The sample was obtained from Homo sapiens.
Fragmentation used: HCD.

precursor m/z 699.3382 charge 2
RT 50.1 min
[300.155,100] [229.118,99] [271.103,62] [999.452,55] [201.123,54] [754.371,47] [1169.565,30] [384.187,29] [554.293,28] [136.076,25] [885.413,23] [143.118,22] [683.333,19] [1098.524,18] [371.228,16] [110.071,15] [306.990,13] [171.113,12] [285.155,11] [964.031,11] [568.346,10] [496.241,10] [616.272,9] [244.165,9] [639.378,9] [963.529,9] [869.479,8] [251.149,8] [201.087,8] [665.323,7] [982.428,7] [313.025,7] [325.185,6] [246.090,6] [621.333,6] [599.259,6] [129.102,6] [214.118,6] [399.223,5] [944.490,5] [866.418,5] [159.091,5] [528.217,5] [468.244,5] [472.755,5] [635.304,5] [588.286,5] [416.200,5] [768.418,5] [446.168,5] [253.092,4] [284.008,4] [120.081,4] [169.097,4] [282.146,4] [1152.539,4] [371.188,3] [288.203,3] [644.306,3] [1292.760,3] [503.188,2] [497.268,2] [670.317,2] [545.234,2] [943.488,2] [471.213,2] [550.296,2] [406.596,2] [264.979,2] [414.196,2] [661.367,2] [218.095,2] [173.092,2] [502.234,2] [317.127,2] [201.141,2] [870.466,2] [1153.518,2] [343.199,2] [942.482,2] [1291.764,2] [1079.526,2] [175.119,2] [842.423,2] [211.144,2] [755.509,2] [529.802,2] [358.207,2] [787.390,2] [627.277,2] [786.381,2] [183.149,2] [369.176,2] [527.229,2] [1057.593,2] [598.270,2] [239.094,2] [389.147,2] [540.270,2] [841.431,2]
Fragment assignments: 271.103 -> y2 +HD, 384.187 -> y3 +I, 497.268 -> y4 +I, 554.293 -> y5 +G, 683.333 -> y6 +E, 754.371 -> y7 +A, 885.413 -> y8 +M, 999.452 -> y9 +N, 1098.524 -> y10 +V, 1169.565 -> y11 +A, 229.118 -> b2 +VE, 300.155 -> b3 +A, 399.223 -> b4 +V, 644.306 -> b6 +NM, 253.092 -> y2-H2O, 665.323 -> y6-H2O, 982.428 -> y9-NH3, 1152.539 -> y11-NH3, 282.146 -> b3-H2O, 496.241 -> b5-NH3, 627.277 -> b6-NH3, 201.123 -> a2, 371.228 -> a4, 143.118 -> AV-CO internal, 171.113 -> AV internal, 173.092 -> EA-CO internal, 201.087 -> EA internal, 214.118 -> VN internal, 218.095 -> NM-CO internal, 246.090 -> NM internal, 251.149 -> IH internal, 285.155 -> AVN internal, 317.127 -> NMA internal, 389.147 -> MAEG internal, 414.196 -> EAVN internal, 446.168 -> NMAE internal, 110.071 -> Imm-H
Putative IDs:
1) VEAVNMAEGIIHD	almost certain
Calculated monoisotopic mass: 1396.6657 Da
Mass error: -2.7 ppm
Bonds covered: 10 of 12
Organism: Homo sapiens
Precursor neutral mass: 1396.662 Da